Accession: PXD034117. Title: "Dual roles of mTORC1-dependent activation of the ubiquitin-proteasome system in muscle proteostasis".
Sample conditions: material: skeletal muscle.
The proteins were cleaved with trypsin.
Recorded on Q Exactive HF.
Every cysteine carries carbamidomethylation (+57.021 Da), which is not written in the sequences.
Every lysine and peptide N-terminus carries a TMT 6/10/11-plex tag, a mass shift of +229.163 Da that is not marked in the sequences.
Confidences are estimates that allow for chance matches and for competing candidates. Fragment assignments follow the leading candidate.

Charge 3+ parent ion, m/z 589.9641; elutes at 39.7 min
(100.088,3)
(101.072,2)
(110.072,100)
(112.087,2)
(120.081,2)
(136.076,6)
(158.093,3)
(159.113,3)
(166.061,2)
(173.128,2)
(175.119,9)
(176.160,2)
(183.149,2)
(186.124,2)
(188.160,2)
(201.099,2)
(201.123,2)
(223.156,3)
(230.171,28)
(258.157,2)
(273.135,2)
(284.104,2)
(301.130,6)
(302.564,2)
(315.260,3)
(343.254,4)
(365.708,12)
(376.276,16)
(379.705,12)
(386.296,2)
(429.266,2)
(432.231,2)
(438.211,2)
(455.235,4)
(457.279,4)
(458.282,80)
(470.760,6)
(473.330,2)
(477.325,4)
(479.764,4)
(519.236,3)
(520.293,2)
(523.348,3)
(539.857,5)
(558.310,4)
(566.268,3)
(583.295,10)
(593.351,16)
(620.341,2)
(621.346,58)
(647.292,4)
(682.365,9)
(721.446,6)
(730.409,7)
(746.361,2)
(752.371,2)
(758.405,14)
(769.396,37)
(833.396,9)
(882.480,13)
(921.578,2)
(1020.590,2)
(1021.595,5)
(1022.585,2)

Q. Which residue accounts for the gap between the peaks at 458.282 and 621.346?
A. Gap: 163.064 | Match: tyrosine (Y) | Residue mass: 163.063

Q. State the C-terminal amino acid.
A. Arginine, R.

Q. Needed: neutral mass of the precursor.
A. (m/z − 1.00728) × 3 = 1766.870 Da.

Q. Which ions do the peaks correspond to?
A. 175.12: y1; 343.25: b1; 458.28: b2; 621.35: b3; 758.41: b4; 379.71: b4++; 479.76: b6++; 158.09: y1-NH3; 258.16: y2-CH4SO; 519.24: y4-CH4SO; 746.36: y6-CH4SO; 833.40: y7-CH4SO; 647.29: y10-NH3++; 470.76: b6-H2O++; 520.29: b7-H2O++; 315.26: a1; 593.35: a3; 730.41: a4; 173.13: int(IS-CO); 201.12: int(IS); 273.14: int(YH-CO); 301.13: int(YH); 101.07: Q immonium; 110.07: H immonium; 112.09: R-NH3 immonium; 136.08: Y immonium; 230.17: intact tag

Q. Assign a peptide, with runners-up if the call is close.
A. {"LDYHISVQNM(ox)M(ox)R": "almost certain, 98%"}

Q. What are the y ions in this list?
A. y1.